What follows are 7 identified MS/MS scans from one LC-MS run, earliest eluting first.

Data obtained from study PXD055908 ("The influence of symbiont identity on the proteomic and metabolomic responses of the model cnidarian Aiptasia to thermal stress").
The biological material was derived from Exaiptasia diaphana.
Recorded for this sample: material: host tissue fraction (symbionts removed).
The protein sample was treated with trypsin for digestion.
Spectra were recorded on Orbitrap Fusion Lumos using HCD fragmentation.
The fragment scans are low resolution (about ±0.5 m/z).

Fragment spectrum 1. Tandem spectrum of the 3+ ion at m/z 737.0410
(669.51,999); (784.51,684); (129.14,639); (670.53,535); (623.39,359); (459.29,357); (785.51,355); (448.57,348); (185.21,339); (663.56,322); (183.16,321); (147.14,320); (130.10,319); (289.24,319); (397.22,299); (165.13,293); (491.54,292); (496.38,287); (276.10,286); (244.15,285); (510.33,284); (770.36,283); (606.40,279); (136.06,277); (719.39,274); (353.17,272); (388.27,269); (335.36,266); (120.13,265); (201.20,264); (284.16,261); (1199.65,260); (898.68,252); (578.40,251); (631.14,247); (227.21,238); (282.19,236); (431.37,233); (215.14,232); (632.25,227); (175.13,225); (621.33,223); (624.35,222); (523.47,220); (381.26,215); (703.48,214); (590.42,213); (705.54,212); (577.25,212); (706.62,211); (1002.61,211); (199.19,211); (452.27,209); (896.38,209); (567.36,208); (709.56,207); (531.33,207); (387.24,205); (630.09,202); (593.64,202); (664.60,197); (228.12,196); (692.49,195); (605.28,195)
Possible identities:
- M(+15.99)QQNLHQISDNVDPLAVAAK at M+1: high, 99%
Elemental formula: C93H154N28O32S | Source protein: Talin (A0A913YQ65) | Protein positions: 1724-1743
Labelled peaks: [(147.14, "y1"), (289.24, "y3"), (388.27, "y4"), (459.29, "y5"), (669.51, "y7"), (335.36, "y7 2+"), (784.51, "y8"), (1199.65, "y12"), (276.10, "b2"), (896.38, "b7"), (448.57, "b7 2+"), (606.40, "b10 2+"), (663.56, "b11 2+"), (770.36, "b13 2+"), (129.14, "y1-H2O"), (201.20, "y2-NH3"), (120.13, "a1"), (670.53, "y7 isotope"), (785.51, "y8 isotope")]

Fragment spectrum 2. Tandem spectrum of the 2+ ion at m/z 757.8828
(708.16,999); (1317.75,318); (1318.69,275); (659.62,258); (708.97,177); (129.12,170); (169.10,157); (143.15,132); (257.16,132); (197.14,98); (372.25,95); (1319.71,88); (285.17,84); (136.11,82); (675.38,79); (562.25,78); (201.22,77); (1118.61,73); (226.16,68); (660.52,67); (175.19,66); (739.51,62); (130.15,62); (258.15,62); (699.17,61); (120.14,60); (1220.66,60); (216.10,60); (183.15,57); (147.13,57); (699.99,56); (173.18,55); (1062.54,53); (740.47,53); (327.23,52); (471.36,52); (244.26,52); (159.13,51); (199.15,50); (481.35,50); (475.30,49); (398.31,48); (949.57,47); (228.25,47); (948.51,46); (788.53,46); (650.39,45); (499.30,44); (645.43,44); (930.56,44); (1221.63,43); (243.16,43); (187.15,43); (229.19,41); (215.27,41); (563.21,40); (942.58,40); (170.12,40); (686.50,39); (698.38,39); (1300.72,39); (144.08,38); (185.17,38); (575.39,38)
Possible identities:
- VPPGTNC(+57.02)IISGWGR at M+1: high, 99%
Elemental formula: C66H104N20O19S | Source protein: Peptidase S1 domain-containing protein (A0A913X0X9) | Protein positions: 145-158
Labelled peaks: [(175.19, "y1"), (475.30, "y4"), (562.25, "y5"), (675.38, "y6"), (788.53, "y7"), (948.51, "y8"), (1062.54, "y9"), (1220.66, "y11"), (1317.75, "y12"), (659.62, "y12 2+"), (708.16, "y13 2+"), (197.14, "b2"), (930.56, "y8-H2O"), (1300.72, "y12-NH3"), (169.10, "a2"), (698.38, "a7"), (159.13, "imm W"), (1221.63, "y11 isotope"), (1318.69, "y12 isotope")]

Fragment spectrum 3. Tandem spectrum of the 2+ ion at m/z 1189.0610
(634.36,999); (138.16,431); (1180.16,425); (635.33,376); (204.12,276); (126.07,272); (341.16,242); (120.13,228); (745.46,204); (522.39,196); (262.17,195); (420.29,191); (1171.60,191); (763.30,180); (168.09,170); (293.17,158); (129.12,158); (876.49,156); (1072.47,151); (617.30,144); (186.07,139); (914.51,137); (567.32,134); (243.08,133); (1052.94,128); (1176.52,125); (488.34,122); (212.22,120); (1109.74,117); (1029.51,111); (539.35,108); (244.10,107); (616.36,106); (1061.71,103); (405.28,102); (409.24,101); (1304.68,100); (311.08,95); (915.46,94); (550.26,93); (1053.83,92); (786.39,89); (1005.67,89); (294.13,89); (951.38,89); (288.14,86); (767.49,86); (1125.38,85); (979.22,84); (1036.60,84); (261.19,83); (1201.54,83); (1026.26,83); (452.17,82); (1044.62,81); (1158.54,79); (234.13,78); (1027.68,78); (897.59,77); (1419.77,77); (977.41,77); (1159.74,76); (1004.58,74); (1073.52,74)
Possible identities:
- ASFNFFDKDENGKLEPNEFK at M+1: high, 99%
Elemental formula: C108H154N26O35 | Source protein: Uncharacterized protein (A0A913WUE9) | Protein positions: 742-761
Labelled peaks: [(634.36, "y5"), (763.30, "y6"), (876.49, "y7"), (1004.58, "y8"), (1061.71, "y9"), (1304.68, "y11"), (1419.77, "y12"), (979.22, "y16 2+"), (1109.74, "y18 2+"), (420.29, "b4"), (567.32, "b5"), (1072.47, "b9"), (1201.54, "b10"), (977.41, "b17 2+"), (129.12, "y1-H2O"), (405.28, "y3-H2O"), (616.36, "y5-H2O"), (617.30, "y5-NH3"), (745.46, "y6-H2O"), (1158.54, "y10-NH3"), (288.14, "b3-H2O"), (550.26, "b5-NH3"), (539.35, "a5"), (1044.62, "y9-NH3 or a9"), (120.13, "imm F"), (635.33, "y5 isotope"), (1073.52, "b9 isotope")]

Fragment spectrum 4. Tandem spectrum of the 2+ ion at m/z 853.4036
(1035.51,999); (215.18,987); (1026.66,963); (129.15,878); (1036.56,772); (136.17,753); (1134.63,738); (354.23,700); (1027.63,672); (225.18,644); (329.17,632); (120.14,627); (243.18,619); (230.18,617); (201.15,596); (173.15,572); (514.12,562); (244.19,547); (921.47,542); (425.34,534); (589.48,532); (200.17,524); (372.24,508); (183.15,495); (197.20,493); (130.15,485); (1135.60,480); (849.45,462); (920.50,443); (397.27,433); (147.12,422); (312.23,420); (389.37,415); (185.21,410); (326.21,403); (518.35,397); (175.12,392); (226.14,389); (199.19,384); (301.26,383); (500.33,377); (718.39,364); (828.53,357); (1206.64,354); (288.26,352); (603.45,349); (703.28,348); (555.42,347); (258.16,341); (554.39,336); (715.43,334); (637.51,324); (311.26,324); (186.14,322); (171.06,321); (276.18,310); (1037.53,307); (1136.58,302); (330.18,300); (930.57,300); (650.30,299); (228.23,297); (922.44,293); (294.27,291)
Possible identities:
- ELEAQVDAMEAELEK at M+1: high, 99%
Elemental formula: C71H117N17O29S | Source protein: Tropomyosin (A0A913Y901) | Protein positions: 206-220
Labelled peaks: [(147.12, "y1"), (276.18, "y2"), (389.37, "y3"), (518.35, "y4"), (589.48, "y5"), (718.39, "y6"), (849.45, "y7"), (920.50, "y8"), (1035.51, "y9"), (1134.63, "y10"), (243.18, "b2"), (372.24, "b3"), (129.15, "y1-H2O"), (225.18, "b2-H2O"), (354.23, "b3-H2O"), (215.18, "a2"), (425.34, "y7 2+ or b4-H2O"), (1036.56, "y9 isotope"), (1135.60, "y10 isotope")]

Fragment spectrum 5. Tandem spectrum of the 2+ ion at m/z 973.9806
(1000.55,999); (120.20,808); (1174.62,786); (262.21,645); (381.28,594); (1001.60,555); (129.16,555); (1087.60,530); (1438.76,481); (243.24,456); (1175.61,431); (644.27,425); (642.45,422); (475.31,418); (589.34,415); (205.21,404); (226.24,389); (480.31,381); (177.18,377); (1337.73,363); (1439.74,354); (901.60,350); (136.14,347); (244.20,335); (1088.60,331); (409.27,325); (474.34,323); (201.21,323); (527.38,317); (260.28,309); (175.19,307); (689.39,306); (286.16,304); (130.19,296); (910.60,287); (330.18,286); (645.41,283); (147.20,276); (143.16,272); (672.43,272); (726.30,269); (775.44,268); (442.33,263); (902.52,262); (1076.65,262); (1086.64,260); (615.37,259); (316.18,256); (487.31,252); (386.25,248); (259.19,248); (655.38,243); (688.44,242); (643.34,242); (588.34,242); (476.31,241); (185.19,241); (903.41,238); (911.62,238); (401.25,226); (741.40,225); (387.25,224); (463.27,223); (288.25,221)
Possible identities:
- GFGFVTYSSPQSVDDVLK at M+1: high, 99%
Elemental formula: C89H132N20O29
Labelled peaks: [(147.20, "y1"), (260.28, "y2"), (474.34, "y4"), (589.34, "y5"), (688.44, "y6"), (775.44, "y7"), (1000.55, "y9"), (1087.60, "y10"), (1174.62, "y11"), (1337.73, "y12"), (1438.76, "y13"), (205.21, "b2"), (262.21, "b3"), (409.27, "b4"), (129.16, "y1-H2O"), (177.18, "a2"), (381.28, "a4"), (480.31, "a5"), (120.20, "imm F"), (136.14, "imm Y"), (1001.60, "y9 isotope"), (1088.60, "y10 isotope"), (1175.61, "y11 isotope"), (1439.74, "y13 isotope")]

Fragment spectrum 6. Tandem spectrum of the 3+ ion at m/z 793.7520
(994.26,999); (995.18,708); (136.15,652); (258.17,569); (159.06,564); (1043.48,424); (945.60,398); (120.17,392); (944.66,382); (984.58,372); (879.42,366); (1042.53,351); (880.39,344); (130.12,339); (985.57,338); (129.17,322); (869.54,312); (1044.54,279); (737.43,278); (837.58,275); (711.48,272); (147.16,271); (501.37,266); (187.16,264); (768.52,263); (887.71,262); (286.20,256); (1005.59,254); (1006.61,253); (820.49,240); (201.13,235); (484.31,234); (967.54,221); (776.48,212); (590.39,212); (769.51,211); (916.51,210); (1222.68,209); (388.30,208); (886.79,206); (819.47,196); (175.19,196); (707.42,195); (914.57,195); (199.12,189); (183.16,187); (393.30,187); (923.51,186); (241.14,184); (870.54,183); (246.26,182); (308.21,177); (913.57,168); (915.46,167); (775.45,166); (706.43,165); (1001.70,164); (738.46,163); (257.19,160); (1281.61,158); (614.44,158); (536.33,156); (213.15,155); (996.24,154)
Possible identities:
- KGGFTVFWADDGLDTGPILLQK at M+1: high, 99%
Elemental formula: C111H168N26O32
Labelled peaks: [(147.16, "y1"), (388.30, "y3"), (501.37, "y4"), (614.44, "y5"), (711.48, "y6"), (768.52, "y7"), (869.54, "y8"), (984.58, "y9"), (944.66, "y17 2+"), (246.26, "b5 2+"), (590.39, "b6"), (737.43, "b7"), (923.51, "b8"), (1281.61, "b12"), (129.17, "y1-H2O"), (130.12, "y1-NH3"), (257.19, "y2-H2O"), (258.17, "y2-NH3"), (484.31, "y4-NH3"), (967.54, "y9-NH3"), (120.17, "imm F"), (159.06, "imm W"), (738.46, "b7 isotope"), (870.54, "y8 isotope")]

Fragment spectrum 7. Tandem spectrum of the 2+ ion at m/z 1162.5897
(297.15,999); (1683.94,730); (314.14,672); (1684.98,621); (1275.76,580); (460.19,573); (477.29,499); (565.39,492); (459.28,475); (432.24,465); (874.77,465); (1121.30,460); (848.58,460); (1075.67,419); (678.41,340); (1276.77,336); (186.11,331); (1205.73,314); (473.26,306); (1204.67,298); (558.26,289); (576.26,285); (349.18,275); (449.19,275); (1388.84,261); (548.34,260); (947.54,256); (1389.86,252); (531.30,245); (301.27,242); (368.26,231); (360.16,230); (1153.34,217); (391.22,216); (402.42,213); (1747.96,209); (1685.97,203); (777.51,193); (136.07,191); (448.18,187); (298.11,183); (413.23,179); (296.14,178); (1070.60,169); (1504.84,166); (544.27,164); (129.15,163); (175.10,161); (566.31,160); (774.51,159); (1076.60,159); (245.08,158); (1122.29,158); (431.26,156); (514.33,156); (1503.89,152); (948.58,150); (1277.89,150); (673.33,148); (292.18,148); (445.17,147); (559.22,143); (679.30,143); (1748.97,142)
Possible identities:
- QGQYVPM(+15.99)DIAEQVAVIYAGVR at M+1: high, 99%
Elemental formula: C103H163N27O32S | Source protein: ATP synthase subunit alpha (A0A913X1G2) | Protein positions: 475-495
Labelled peaks: [(175.10, "y1"), (402.42, "y4"), (565.39, "y5"), (678.41, "y6"), (777.51, "y7"), (848.58, "y8"), (947.54, "y9"), (1075.67, "y10"), (1204.67, "y11"), (1275.76, "y12"), (1388.84, "y13"), (1503.89, "y14"), (1747.96, "y16"), (874.77, "y16 2+"), (186.11, "b2"), (314.14, "b3"), (477.29, "b4"), (576.26, "b5"), (673.33, "b6"), (296.14, "b3-H2O"), (297.15, "b3-NH3"), (459.28, "b4-H2O"), (460.19, "b4-NH3"), (558.26, "b5-H2O"), (449.19, "a4"), (548.34, "a5 or y5-NH3"), (1153.34, "precursor-H2O 2+"), (136.07, "imm Y"), (566.31, "y5 isotope"), (679.30, "y6 isotope"), (948.58, "y9 isotope"), (1076.60, "y10 isotope"), (1276.77, "y12 isotope"), (1389.86, "y13 isotope"), (1504.84, "y14 isotope"), (1748.97, "y16 isotope")]